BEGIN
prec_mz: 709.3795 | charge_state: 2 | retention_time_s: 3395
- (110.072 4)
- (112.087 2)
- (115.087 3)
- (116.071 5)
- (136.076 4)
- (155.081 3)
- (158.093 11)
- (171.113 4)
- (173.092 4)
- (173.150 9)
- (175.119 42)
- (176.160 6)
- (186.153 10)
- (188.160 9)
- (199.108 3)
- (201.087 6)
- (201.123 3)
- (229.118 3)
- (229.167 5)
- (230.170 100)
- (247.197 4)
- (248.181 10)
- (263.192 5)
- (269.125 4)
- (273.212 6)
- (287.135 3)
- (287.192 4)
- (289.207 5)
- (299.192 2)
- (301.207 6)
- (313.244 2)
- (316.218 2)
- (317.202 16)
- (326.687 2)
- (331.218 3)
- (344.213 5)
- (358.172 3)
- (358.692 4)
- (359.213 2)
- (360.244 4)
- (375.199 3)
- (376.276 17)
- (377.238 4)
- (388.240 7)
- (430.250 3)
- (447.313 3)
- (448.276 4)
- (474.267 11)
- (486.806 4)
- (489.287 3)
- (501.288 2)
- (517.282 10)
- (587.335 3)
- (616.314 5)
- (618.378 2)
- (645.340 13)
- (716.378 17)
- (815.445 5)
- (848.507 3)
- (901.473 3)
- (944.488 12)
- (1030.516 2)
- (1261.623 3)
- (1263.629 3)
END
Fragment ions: R-NH3 immonium = 112.09, y1-NH3 = 158.09, y1 = 175.12, cleaved tag = 230.17, y2-NH3 = 287.14, a1 = 289.21, b1 = 317.20, y3-NH3 = 358.17, a2 = 360.24, y3 = 375.20, b2 = 388.24, y4 = 474.27, a3 = 489.29, b3 = 517.28, b4 = 645.34, b5 = 716.38, b6 = 815.45, y8 = 901.47, b7 = 944.49, y9 = 1030.52
ID: (+229.16)-SAEQAVEVAER
How sure: 99%
Mods: a TMT 6/10/11-plex tag on the N-terminus
Elemental formula: C56[13C]4H101N16[15N]O22
Calculated monoisotopic mass: 1416.7412 Da
Matched intensity: 58%
Cleavages seen: 9 of 10
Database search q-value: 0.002
Precursor neutral mass: 1416.744 Da
Specificity: one end was not made by the enzyme
Residues whose order the peaks leave open: A9-E10

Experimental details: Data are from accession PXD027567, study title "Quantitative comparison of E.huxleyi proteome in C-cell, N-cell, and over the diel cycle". Organism of origin: Emiliania huxleyi. Proteins were digested with trypsin. Spectra were acquired by HCD fragmentation; the instrument was Q Exactive HF.